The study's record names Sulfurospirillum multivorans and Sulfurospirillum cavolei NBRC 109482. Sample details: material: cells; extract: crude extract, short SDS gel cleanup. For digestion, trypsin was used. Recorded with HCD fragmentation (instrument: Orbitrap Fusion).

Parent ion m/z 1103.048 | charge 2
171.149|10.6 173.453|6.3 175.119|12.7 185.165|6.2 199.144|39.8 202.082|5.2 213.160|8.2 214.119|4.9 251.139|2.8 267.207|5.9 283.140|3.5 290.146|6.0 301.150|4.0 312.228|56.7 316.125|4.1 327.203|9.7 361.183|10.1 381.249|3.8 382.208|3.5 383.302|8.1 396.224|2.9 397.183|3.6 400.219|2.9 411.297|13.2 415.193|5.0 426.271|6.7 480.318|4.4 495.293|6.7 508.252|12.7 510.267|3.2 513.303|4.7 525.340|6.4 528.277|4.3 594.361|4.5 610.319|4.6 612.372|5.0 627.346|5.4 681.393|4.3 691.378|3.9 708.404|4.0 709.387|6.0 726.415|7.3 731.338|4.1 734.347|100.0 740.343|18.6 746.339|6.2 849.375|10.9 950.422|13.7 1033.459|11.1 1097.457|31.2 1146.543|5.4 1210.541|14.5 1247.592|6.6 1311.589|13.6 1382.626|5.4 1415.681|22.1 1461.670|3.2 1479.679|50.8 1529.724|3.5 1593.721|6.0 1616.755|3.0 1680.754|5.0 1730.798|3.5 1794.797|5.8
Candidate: VVLVNSNPATIM[+15.9949]TDPEFADR, firm, 99%
Modifications: oxidation on M12
Monoisotopic mass: 2204.0783 Da
Intensity explained: 88%
Cleavages seen: 17 of 19
Measured neutral mass: 2204.081 Da
Stretches of unproven order: P15-E16
Peak assignments: y1 (175.119), y2 (290.146), y3 (361.183), y4 (508.252), y6 (734.347), y7 (849.375), y8 (950.422), y9 (1097.457), y10 (1210.541), y11 (1311.589), y12 (1382.626), y13 (1479.679), y13(2+) (740.343), y14 (1593.721), y15 (1680.754), y16 (1794.797), b2 (199.144), b3 (312.228), b4 (411.297), b5 (525.340), b6 (612.372), b7 (726.415), y9-CH4SO (1033.459), y10-CH4SO (1146.543), y11-CH4SO (1247.592), y13-CH4SO (1415.681), y13-H2O (1461.670), y13-H2O(2+) (731.338), y14-CH4SO (1529.724), y15-CH4SO (1616.755), y16-CH4SO (1730.798), b6-H2O (594.361), b7-H2O (708.404), b7-NH3 (709.387), a2 (171.149), a4 (383.302), VL-CO internal (185.165), NS internal (202.082), VL internal (213.160), VN internal (214.119), NPA internal (283.140), VNS internal (301.150), NSN internal (316.125), LVN internal (327.203), VNSN internal (415.193), VLVN internal (426.271)